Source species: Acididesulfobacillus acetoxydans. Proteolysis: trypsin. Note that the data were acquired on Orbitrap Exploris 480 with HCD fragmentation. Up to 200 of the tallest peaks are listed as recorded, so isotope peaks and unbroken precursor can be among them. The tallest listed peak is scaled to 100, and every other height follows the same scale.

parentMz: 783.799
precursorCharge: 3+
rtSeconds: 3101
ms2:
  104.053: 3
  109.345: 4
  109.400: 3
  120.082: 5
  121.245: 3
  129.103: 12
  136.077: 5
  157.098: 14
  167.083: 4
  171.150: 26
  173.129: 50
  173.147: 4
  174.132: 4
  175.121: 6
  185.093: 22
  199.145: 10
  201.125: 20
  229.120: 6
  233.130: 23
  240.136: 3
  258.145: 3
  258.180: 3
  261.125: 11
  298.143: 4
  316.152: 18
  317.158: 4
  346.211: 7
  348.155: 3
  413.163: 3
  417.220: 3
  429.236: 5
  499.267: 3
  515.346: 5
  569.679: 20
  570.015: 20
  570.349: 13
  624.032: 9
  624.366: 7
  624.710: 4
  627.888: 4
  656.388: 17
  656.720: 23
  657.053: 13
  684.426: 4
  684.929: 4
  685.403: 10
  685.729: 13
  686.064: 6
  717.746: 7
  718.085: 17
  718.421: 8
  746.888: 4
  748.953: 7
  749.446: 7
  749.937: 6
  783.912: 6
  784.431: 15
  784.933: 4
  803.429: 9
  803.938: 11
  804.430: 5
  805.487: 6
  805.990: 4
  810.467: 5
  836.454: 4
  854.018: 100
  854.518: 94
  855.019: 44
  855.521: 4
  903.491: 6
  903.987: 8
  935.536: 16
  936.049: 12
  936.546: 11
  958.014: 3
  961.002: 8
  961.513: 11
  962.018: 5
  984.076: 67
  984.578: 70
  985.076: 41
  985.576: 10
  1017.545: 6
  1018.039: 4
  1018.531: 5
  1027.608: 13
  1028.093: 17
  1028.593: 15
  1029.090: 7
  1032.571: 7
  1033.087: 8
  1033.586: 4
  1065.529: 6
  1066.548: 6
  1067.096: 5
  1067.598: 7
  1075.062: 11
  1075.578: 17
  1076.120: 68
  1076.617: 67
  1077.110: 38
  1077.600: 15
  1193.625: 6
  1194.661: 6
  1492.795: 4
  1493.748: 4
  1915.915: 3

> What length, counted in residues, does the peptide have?
Number of residues: 21.

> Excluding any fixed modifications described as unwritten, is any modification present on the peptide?
No.

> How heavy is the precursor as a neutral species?
Mass (neutral) 2348.375 Da, computed as (m/z − 1.00728) × 3.

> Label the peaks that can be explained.
| m/z | ion |
|---|---|
| 854.02 | y15++ |
| 854.52 | y15++ 13C |
| 984.58 | y17++ 13C |
| 1076.12 | y19++ |
| 1076.62 | y19++ 13C |
| 984.08 | y17++ |
| 855.02 | y15++ 13C2 |
| 985.08 | y17++ 13C2 |
| 1077.11 | y19++ 13C2 |
| 171.15 | a2+ |
| 935.54 | y16++ |
| 1027.61 | y18++ |
| 199.15 | b2+ |
| 985.58 | y17++ 13C3 |
| 748.95 | y13++ |
| 717.75 | y19+++ |
| 805.49 | y14++ |
| 175.12 | y1+ |
| 515.35 | y4+ |
| 136.08 | Imm-Y |
| 805.99 | y14++ 13C |
| 684.93 | y12++ 13C |
| 684.43 | y12++ |
| 855.52 | y15++ 13C3 |
| 627.89 | y11++ |
| 348.16 | int. SPY |
| 258.18 | y4++ |

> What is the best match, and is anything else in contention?
VVPSPYPLEIIELGIVDRLAR - high
Probably mixed in: SLDLDSIIAEVKAQYEDIAQK, charge 3, m/z 783.75; its peaks: b2+ 201.13, b3+ 316.15, y3+ 346.21, b4+ 429.24, y9+ 1065.53, y10+ 1193.63